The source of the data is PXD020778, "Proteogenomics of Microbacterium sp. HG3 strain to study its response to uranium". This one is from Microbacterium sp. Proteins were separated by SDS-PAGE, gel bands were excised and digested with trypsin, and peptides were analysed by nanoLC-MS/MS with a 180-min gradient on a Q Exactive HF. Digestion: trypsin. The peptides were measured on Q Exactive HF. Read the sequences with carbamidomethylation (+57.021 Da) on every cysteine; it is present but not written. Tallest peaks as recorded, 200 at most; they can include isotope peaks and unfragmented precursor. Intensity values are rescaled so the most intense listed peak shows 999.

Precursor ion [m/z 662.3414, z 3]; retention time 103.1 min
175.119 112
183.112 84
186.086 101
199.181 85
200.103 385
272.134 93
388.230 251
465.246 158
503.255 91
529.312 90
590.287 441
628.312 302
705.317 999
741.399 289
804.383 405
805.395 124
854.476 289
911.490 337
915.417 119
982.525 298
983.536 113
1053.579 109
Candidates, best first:
1. DVLHYLLGAAQVDSDVNR [99%]
Modified residues: none; Formula: C86H137N25O29; Calculated mass: 1984.0014 Da; Error: +0.5 ppm; Matched intensity: 91%; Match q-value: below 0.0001; Residues the ladder does not order: D1-H4, V16-N17
Peak annotations: y1 175.119, int AQ 200.103, y2-NH3 272.134, y3 388.230, b4 465.246, y4 503.255, y5 590.287, b5 628.312, y6 705.317, b6 741.399, y7 804.383, b7 854.476, b8 911.490, y8-NH3 915.417, b9 982.525, b9 isotope 983.536, b10 1053.579